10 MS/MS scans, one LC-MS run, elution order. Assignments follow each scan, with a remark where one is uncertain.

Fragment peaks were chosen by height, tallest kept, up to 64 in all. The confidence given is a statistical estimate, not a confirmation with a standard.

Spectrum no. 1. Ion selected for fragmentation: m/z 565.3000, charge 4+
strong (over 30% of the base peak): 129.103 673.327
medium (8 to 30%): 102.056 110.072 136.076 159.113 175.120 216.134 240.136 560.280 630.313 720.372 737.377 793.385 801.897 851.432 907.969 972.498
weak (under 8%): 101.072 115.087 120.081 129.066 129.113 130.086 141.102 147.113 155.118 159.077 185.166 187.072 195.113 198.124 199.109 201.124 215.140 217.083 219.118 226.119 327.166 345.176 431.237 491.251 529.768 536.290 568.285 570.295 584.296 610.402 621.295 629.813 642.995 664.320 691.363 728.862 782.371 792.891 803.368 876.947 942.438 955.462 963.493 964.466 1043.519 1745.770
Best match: VSKELVEKSEAVRQDEQQR (99%)
Calculated mass: 2257.1662 Da; Precursor error: +2.1 ppm; Bonds covered: 14 of 18
Annotation: 175.12 [y1+], 431.24 [y3+], 560.28 [y4+], 803.37 [y6+], 529.77 [y8++], 629.81 [y10++], 673.33 [y11++], 737.38 [y12++], 801.90 [y13++], 851.43 [y14++], 907.97 [y15++], 972.50 [y16++], 691.36 [y17+++], 720.37 [y18+++], 942.44 [y7-NH3+], 621.30 [y10-NH3++], 664.32 [y11-H2O++], 728.86 [y12-NH3++], 792.89 [y13-H2O++], 793.39 [y13-NH3++], 963.49 [y16-H2O++], 159.11 [a2+], 198.12 [internal SK-H2O], 216.13 [internal SK], 217.08 [internal SE], 327.17 [internal SKE-H2O], 345.18 [internal SKE], 101.07 [Imm-Q], 102.06 [Imm-E], 129.11 [Imm-R]

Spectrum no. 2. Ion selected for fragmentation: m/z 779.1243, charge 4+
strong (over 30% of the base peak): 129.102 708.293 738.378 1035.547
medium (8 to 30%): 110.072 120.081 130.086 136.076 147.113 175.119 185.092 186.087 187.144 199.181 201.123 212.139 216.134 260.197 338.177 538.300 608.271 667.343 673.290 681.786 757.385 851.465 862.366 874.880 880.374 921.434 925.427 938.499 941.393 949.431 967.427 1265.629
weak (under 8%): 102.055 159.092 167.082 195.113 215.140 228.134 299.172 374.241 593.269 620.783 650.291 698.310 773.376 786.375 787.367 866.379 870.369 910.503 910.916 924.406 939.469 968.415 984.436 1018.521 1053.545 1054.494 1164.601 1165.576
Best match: DGRYTDATSKYESVM[Oxidation]KTEPSIAEYTVR (99%)
Calculated mass: 3112.4659 Da; Precursor error: +0.7 ppm; Bonds covered: 14 of 26
Annotation: 175.12 [y1+], 538.30 [y4+], 667.34 [y5+], 738.38 [y6+], 851.47 [y7+], 938.50 [y8+], 1035.55 [y9+], 1164.60 [y10+], 1265.63 [y11+], 593.27 [b5+], 708.29 [b6+], 880.37 [b8+], 967.43 [b9+], 787.37 [b14++], 1018.52 [y9-NH3+], 862.37 [b8-H2O+], 620.78 [b11-H2O++], 102.06 [Imm-E], 136.08 [Imm-Y]

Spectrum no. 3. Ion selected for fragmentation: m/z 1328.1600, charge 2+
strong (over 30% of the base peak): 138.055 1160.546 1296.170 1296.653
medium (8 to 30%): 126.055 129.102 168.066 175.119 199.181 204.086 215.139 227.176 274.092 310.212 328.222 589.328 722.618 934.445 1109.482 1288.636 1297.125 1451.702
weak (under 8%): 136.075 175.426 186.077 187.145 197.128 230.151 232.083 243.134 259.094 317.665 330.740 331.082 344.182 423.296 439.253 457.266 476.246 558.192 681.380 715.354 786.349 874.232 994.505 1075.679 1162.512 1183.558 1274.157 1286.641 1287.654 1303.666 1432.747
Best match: LITLEEEM[Oxidation]TKYKPESEELTAER (90%)
Calculated mass: 2654.2997 Da; Precursor error: +2.2 ppm; Bonds covered: 9 of 21
Annotation: 175.12 [y1+], 476.25 [y4+], 589.33 [y5+], 934.45 [y8+], 1160.55 [y10+], 1288.64 [y11+], 1451.70 [y12+], 227.18 [b2+], 328.22 [b3+], 310.21 [b3-H2O+], 423.30 [b4-H2O+], 681.38 [b6-H2O+], 199.18 [a2+], 187.15 [internal IT-CO], 197.13 [internal IT-H2O], 215.14 [internal IT], 230.15 [internal TK], 243.13 [internal LE], 259.09 [internal EE], 344.18 [internal TLE], 457.27 [internal ITLE], 136.08 [Imm-Y]

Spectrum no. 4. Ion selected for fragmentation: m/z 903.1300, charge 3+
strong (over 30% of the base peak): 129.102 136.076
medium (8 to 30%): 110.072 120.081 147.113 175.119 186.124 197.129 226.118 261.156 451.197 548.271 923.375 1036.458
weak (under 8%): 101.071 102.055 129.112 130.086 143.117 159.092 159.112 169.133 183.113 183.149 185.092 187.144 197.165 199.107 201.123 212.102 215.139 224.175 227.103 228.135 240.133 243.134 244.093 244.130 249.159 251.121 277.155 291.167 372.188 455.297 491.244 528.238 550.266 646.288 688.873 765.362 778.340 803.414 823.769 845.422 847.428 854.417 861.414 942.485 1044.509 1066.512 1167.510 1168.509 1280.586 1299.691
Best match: KLNVTEQEKIDKLMIEMDGTENK as its M+1 isotope (90%)
Calculated mass: 2705.3616 Da; Bonds covered: 10 of 22
Annotation: 147.11 [y1+], 261.16 [y2+], 491.24 [y4+], 548.27 [y5+], 923.38 [y8+], 1036.46 [y9+], 1167.51 [y10+], 1280.59 [y11+], 455.30 [b4+], 942.49 [b8+], 129.10 [y1-H2O+], 130.09 [y1-NH3+], 244.13 [y2-NH3+], 372.19 [y3-H2O+], 224.18 [b2-H2O+], 101.07 [Imm-Q], 102.06 [Imm-E], 1168.51 [y10+ isotope]

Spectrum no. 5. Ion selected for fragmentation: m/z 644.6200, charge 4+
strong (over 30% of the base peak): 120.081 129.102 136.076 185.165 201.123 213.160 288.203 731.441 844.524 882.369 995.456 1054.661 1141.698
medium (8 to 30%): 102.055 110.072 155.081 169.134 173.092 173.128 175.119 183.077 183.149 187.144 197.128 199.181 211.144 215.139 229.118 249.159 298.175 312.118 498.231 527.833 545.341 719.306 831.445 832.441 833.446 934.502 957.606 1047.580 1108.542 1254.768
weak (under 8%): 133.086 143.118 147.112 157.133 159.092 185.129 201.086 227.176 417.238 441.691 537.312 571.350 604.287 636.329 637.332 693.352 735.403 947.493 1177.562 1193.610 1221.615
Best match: VLIYDRFGQDIISPLLSVKELR as its M+1 isotope (60%); VLIYDRFGQ[Deamidated]DIISPLLSVKELR (30%)
Annotation, assuming the first: 175.12 [y1+], 288.20 [y2+], 545.34 [y4+], 731.44 [y6+], 844.52 [y7+], 957.61 [y8+], 1054.66 [y9+], 527.83 [y9++], 1141.70 [y10+], 571.35 [y10++], 1254.77 [y11+], 213.16 [b2+], 947.49 [b8-NH3+], 185.17 [a2+], 173.13 [internal IS-CO], 183.15 [internal PL-CO], 199.18 [internal LI-CO], 201.12 [internal IS], 211.14 [internal PL], 227.18 [internal LI], 229.12 [internal DI], 298.18 [internal ISP], 102.06 [Imm-E], 120.08 [Imm-F], 136.08 [Imm-Y]

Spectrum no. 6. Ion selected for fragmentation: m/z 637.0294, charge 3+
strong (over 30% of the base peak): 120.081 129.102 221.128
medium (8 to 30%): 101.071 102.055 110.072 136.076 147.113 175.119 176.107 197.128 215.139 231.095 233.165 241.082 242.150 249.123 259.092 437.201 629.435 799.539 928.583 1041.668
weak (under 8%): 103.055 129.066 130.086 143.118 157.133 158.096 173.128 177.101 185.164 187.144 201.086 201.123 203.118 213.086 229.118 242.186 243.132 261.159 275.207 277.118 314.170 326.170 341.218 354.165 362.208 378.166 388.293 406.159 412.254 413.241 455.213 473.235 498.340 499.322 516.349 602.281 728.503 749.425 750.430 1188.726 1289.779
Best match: TFEEITFLEAVIQLKK (99%)
Calculated mass: 1908.0608 Da; Precursor error: +2.9 ppm; Bonds covered: 13 of 15
Annotation: 147.11 [y1+], 275.21 [y2+], 388.29 [y3+], 516.35 [y4+], 629.44 [y5+], 728.50 [y6+], 799.54 [y7+], 928.58 [y8+], 1041.67 [y9+], 1188.73 [y10+], 1289.78 [y11+], 249.12 [b2+], 378.17 [b3+], 129.10 [y1-H2O+], 130.09 [y1-NH3+], 498.34 [y4-H2O+], 499.32 [y4-NH3+], 602.28 [b5-H2O+], 221.13 [a2+], 187.14 [internal IT-CO], 197.13 [internal IT-H2O], 201.09 [internal EA], 215.14 [internal IT], 233.17 [internal FL-CO], 241.08 [internal EE-H2O], 242.15 [internal IQ], 242.19 [internal LK], 243.13 [internal EI], 259.09 [internal EE], 261.16 [internal FL], 277.12 [internal FE], 314.17 [internal LEA], 341.22 [internal VIQ], 362.21 [internal ITF], 406.16 [internal FEE], 412.25 [internal AVIQ], 413.24 [internal LEAV], 101.07 [Imm-Q], 102.06 [Imm-E], 120.08 [Imm-F]

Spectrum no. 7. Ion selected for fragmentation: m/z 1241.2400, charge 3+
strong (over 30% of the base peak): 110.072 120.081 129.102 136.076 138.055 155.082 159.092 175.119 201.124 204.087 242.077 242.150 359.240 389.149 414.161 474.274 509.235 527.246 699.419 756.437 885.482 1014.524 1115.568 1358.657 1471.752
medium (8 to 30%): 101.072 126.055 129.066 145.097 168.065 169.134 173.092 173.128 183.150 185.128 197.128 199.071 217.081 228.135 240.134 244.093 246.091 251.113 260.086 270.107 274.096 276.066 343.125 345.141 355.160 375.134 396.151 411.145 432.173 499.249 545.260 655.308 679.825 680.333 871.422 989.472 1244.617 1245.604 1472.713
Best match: ATDGSLQSEDWALNMEIC[Carbamidomethyl]DIINETEEGPKDALR as its M+1 isotope (85%); something unlisted (15%)
Calculated mass: 3719.6931 Da; Bonds covered: 15 of 32
Annotation: 175.12 [y1+], 359.24 [y3+], 474.27 [y4+], 699.42 [y6+], 756.44 [y7+], 885.48 [y8+], 1014.52 [y9+], 1115.57 [y10+], 1244.62 [y11+], 1358.66 [y12+], 679.83 [y12++], 1471.75 [y13+], 173.09 [b2+], 345.14 [b4+], 432.17 [b5+], 545.26 [b6+], 499.25 [y9-NH3++], 155.08 [b2-H2O+], 270.11 [b3-H2O+], 414.16 [b5-H2O+], 527.25 [b6-H2O+], 655.31 [b7-H2O+], 145.10 [a2+], 173.13 [internal SL-CO], 185.13 [internal AL], 199.07 [internal TD-H2O], 201.12 [internal SL], 217.08 [internal TD], 228.14 [internal LN], 242.08 [internal DGS-H2O], 242.15 [internal LQ], 244.09 [internal NE], 246.09 [internal NM], 260.09 [internal DGS], 276.07 [internal C[Carbamidomethyl]D], 375.13 [internal NME], 389.15 [internal IC[Carbamidomethyl]D], 101.07 [Imm-Q], 159.09 [Imm-W], 680.33 [y12++ isotope]

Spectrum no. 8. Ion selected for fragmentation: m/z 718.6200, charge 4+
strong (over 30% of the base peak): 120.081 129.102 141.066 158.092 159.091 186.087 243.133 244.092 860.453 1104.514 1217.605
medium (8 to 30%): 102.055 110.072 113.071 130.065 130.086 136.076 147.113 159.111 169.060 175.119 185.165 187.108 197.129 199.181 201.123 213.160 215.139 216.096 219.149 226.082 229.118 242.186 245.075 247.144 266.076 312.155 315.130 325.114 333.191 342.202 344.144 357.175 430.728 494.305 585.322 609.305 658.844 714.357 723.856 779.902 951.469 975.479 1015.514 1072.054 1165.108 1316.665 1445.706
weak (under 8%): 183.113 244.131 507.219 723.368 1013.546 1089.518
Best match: NAN[Deamidated]ELSVLKDEVLEVLEDGRQWWK (90%); NANELSVLKDEVLEVLEDGRQWWK as its M+1 isotope (10%)
Calculated mass: 2870.4450 Da; Precursor error: +2.0 ppm; Bonds covered: 14 of 23
Annotation, assuming the first: 147.11 [y1+], 333.19 [y2+], 860.45 [y6+], 430.73 [y6++], 975.48 [y7+], 1104.51 [y8+], 1217.61 [y9+], 609.31 [y9++], 1316.67 [y10+], 658.84 [y10++], 1445.71 [y11+], 723.37 [y11++], 779.90 [y12++], 951.47 [y15++], 1015.51 [y16++], 1072.05 [y17++], 1165.11 [y19++], 186.09 [b2+], 129.10 [y1-H2O+], 130.09 [y1-NH3+], 169.06 [b2-NH3+], 158.09 [a2+], 714.36 [prec-NH3++++], 159.11 [internal SV-CO], 183.11 [internal LS-H2O], 185.17 [internal VL-CO], 187.11 [internal SV], 201.12 [internal LS], 213.16 [internal VL], 215.14 [internal EL-CO], 229.12 [internal EV], 242.19 [internal LK], 243.13 [internal EL], 245.08 [internal N[Deamidated]E], 342.20 [internal EVL], 344.14 [internal DEV], 102.06 [Imm-E], 159.09 [Imm-W]

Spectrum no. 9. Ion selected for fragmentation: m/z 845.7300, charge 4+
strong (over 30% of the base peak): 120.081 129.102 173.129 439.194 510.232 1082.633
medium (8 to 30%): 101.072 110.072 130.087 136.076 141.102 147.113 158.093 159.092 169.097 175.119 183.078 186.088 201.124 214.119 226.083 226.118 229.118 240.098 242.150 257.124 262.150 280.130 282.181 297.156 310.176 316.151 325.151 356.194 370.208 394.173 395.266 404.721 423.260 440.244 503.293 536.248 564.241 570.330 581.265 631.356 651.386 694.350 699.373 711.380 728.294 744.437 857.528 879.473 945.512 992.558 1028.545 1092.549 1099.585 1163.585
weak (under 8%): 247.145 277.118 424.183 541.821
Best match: QVIQQNPALLPALLQQLGQENPQLLQQISR as its M+1 isotope (90%)
Calculated mass: 3377.8783 Da; Bonds covered: 10 of 29
Annotation: 175.12 [y1+], 262.15 [y2+], 503.29 [y4+], 631.36 [y5+], 744.44 [y6+], 857.53 [y7+], 1082.63 [y9+], 541.82 [y9++], 711.38 [b6+], 879.47 [b8+], 992.56 [b9+], 158.09 [y1-NH3+], 694.35 [b6-NH3+], 101.07 [a1+]

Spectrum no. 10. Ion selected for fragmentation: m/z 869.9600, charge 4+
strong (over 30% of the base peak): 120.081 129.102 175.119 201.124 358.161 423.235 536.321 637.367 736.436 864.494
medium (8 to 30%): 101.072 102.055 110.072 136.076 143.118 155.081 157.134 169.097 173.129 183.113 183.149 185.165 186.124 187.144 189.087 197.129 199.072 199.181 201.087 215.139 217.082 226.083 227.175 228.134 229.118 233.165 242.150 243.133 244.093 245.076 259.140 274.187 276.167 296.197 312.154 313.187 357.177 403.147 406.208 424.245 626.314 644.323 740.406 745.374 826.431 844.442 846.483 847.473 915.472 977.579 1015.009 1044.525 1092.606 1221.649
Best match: DTGEKLTVAENEAETKLQAILEDIQVTLFTR as its M+1 isotope (90%)
Calculated mass: 3474.8094 Da; Bonds covered: 18 of 30
Annotation: 175.12 [y1+], 276.17 [y2+], 423.24 [y3+], 536.32 [y4+], 637.37 [y5+], 736.44 [y6+], 864.49 [y7+], 977.58 [y8+], 1092.61 [y9+], 1221.65 [y10+], 217.08 [b2+], 403.15 [b4+], 644.32 [b6+], 745.37 [b7+], 844.44 [b8+], 915.47 [b9+], 1044.53 [b10+], 1015.01 [b19++], 259.14 [y2-NH3+], 406.21 [y3-NH3+], 846.48 [y7-H2O+], 847.47 [y7-NH3+], 199.07 [b2-H2O+], 626.31 [b6-H2O+], 826.43 [b8-H2O+], 189.09 [a2+], 173.13 [internal TV-CO], 183.11 [internal TV-H2O], 187.14 [internal LT-CO], 197.13 [internal LT-H2O], 199.18 [internal IL-CO], 201.09 [internal AE], 201.12 [internal TV], 215.14 [internal LT], 226.08 [internal EN-H2O], 227.18 [internal IL], 228.13 [internal QV], 229.12 [internal DI], 242.15 [internal LQ], 243.13 [internal LE], 244.09 [internal EN], 245.08 [internal ED], 313.19 [internal LQA], 357.18 [internal DIQ], 358.16 [internal LED], 101.07 [Imm-Q], 102.06 [Imm-E], 120.08 [Imm-F]

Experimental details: The biological source of the sample is Homo sapiens. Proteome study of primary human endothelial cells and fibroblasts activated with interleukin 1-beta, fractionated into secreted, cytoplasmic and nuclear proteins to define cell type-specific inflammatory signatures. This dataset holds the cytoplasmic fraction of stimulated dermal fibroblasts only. Digestion: trypsin. Precursors were fragmented using HCD.